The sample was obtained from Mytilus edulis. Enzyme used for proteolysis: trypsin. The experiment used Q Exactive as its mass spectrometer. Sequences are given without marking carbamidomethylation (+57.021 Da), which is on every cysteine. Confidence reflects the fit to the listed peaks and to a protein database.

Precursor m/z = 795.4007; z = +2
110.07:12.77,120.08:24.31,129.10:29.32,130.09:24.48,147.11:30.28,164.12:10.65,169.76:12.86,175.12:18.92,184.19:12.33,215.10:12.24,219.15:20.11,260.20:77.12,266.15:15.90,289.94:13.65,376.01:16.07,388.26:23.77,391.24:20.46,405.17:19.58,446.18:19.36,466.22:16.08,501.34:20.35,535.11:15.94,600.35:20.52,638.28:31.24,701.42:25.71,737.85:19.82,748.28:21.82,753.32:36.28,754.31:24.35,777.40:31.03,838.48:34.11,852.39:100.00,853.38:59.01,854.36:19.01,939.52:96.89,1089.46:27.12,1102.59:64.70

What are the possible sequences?
TGNNTYTHEALQLK (secure)

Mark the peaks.
Imm-H: 110.07
y1-H2O: 129.10
y1-NH3: 130.09
y1: 147.11
y2: 260.20
y3: 388.26
y4: 501.34
y6: 701.42
y7: 838.48
y8: 939.52
b10: 1089.46
y9: 1102.59

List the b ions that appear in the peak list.
b10.

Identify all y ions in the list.
y1, y2, y3, y4, y6, y7, y8 and y9.

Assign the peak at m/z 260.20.
That peak, m/z 260.20, is y2: the last 2 residues (LK), charge 1+.

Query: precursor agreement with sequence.
A theoretical m/z of 795.3995 puts the error at +1.5 ppm.